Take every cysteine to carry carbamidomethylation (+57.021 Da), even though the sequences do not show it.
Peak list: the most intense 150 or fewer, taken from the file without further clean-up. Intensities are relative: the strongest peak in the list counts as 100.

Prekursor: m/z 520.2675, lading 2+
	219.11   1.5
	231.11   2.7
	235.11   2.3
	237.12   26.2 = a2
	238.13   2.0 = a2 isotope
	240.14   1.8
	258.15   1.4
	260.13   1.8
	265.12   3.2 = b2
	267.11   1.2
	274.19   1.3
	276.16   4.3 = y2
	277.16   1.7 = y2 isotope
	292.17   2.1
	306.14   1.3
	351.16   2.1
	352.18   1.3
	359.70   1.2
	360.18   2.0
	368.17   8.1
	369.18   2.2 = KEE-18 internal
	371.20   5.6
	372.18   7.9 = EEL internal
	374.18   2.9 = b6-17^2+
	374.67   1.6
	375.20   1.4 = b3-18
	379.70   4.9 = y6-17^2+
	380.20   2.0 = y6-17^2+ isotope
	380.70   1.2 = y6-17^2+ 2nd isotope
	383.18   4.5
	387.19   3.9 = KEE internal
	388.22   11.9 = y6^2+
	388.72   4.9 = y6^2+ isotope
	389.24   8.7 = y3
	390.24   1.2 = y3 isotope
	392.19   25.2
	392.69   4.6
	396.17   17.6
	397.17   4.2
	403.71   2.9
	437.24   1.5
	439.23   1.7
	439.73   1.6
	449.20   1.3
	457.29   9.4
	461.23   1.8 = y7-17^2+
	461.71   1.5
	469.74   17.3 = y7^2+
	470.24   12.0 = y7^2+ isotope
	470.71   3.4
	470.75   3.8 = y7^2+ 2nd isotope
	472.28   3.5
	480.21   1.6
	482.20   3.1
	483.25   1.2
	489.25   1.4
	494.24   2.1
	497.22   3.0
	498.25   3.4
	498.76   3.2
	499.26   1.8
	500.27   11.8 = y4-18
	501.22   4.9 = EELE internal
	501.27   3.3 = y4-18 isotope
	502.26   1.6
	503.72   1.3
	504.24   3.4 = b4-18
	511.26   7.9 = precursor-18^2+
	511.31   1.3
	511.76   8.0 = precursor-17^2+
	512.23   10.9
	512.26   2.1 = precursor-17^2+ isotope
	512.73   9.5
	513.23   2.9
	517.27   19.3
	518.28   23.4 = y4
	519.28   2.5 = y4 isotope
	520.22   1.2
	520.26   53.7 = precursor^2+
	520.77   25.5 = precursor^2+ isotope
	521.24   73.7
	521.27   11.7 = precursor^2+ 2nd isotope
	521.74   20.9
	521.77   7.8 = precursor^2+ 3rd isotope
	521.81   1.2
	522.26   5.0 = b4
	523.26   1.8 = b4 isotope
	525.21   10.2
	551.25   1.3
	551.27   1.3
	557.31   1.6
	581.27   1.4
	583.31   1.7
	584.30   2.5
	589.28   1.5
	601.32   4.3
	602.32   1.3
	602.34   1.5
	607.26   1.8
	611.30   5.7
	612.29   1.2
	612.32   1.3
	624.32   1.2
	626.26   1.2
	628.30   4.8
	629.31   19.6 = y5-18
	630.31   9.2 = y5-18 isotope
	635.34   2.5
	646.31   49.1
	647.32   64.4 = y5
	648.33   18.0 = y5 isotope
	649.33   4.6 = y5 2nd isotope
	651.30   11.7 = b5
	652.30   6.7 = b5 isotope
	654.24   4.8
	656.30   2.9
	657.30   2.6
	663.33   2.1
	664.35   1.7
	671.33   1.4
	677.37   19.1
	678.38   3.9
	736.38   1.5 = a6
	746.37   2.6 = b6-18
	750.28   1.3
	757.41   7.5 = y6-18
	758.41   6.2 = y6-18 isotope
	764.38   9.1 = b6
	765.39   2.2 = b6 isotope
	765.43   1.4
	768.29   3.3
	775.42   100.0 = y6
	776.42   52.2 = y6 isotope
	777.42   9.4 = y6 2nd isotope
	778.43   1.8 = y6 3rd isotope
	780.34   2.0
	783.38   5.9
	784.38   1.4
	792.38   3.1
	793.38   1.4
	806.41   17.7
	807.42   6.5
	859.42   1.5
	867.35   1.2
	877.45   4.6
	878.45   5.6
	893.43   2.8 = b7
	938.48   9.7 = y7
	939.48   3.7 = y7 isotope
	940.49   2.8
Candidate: TYKEELEK - 99%
Calculated mass: 1038.5233 Da
Precursor error: -2.8 ppm
Cleavages seen: 7 of 7
Order not fixed by the main ion series: none
Probably mixed in: YAEGYPGKR, 2+, precursor 520.76. Ions: y4 457.29, y6 677.37, y7 806.41, y8 877.45

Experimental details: The sample material stems from Flavobacterium sp. F52. Sample details: strain: DSM2064 (UW101); material: whole cells; medium: minimal A medium with glucose. Peptides were produced with trypsin as the protease. The instrument was Orbitrap Fusion.